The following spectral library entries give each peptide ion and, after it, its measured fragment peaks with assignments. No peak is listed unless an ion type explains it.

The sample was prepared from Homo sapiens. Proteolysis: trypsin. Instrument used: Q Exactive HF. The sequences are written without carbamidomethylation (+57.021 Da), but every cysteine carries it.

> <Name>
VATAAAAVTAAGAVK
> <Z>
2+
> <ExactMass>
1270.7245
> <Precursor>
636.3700
mz         Relative   assignment
129.102    11.50      y1-H2O
130.086    9.23       y1-NH3
143.118    11.48      a2
147.113    15.84      y1
242.150    6.67       AAV internal
272.160    6.81       b3
315.164    16.38      ATAA internal
343.195    7.93       b4
467.259    14.58      b6-H2O
485.269    9.20       b6
516.314    22.54      y6
538.299    7.18       b7-H2O
556.310    6.49       b7
617.361    52.33      y7
627.364    5.60       p-H2O++
716.429    46.29      y8
787.466    100.00     y9
//
P(correct): 99%